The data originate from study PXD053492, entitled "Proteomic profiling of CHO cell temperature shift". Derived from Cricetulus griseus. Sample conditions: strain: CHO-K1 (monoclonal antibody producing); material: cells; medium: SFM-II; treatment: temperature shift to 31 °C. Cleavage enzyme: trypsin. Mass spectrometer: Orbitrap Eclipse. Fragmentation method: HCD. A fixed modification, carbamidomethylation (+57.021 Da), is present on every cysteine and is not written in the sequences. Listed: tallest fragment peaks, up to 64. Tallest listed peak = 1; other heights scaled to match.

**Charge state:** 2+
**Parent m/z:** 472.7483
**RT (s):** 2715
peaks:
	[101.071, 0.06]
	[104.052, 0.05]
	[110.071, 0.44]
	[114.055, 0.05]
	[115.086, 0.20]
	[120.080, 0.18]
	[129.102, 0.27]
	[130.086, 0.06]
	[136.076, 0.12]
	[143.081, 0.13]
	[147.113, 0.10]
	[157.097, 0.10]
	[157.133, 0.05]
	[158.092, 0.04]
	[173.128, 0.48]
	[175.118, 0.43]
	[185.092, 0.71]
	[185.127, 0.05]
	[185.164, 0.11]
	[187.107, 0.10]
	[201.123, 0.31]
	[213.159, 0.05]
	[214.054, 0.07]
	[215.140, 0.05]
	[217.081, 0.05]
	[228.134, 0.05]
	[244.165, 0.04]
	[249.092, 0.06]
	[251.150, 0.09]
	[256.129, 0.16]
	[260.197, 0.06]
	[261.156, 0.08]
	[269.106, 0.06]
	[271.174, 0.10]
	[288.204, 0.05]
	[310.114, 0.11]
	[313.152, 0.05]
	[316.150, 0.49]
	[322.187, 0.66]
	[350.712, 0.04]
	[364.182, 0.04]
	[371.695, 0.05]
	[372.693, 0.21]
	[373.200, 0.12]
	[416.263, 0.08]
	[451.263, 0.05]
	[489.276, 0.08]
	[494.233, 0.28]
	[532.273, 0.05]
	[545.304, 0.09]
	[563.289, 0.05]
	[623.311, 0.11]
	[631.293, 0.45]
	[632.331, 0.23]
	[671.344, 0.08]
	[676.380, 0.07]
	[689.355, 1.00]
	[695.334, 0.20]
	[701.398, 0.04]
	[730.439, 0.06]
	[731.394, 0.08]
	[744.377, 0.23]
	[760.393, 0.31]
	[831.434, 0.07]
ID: SLLHGDFR (0.98)
Mods: none
Calculated monoisotopic mass: 943.4876 Da
Mass error: -5.8 ppm
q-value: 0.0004
Neutral mass: 943.482 Da
Residues the ladder does not order: S1-L2, G5-D6
Fragment matches:
ion	m/z
imm(H)	110.071
imm(F)	120.080
y1-17	158.092
a2	173.128
y1	175.118
b2	201.123
int LH	251.150
int HGD	310.114
y5(2+)	316.150
y2	322.187
y6-17(2+)	364.182
y6(2+)	372.693
b4	451.263
y4	494.233
b6	623.311
y5	631.293
y6	744.377